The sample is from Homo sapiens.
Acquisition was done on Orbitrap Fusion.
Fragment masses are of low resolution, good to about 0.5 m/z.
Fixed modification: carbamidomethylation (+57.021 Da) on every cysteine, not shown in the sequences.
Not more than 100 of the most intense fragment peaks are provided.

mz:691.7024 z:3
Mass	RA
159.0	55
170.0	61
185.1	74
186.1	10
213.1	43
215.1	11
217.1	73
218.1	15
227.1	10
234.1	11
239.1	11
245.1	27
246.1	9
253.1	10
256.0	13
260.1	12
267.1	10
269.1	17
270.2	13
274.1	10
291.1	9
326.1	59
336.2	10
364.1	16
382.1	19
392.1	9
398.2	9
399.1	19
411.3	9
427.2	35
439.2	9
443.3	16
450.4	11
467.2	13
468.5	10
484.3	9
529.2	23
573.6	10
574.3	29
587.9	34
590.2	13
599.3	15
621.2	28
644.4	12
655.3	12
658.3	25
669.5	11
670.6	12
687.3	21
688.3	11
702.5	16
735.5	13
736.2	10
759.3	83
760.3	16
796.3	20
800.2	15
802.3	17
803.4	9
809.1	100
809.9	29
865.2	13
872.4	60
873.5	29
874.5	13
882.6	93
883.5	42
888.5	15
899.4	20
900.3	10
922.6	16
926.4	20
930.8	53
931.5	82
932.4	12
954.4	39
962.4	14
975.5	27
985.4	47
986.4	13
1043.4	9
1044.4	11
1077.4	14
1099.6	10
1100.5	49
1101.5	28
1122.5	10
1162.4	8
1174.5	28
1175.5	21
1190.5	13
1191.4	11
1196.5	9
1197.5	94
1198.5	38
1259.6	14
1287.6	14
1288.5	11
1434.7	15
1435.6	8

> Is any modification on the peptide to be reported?
Yes, the peptide is modified: a heavy SILAC label on R7 and a heavy SILAC label on K17.

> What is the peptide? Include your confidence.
{"VLPFFER(+10.01)PDFQLFTGNK(+8.01)": 0.99}

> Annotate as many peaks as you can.
185.1,a2
213.1,b2
269.1,y2
326.1,y3
427.2,y4
439.2,b4-18
450.4,b7^2
574.3,y5
587.9,y10^2
687.3,y6
688.3,y6 isotope
735.5,y12^2
809.1,y13^2
882.6,y14^2
899.4,b7
900.3,b7 isotope
930.8,y15^2
962.4,y8
1077.4,y9
1174.5,y10
1175.5,y10 isotope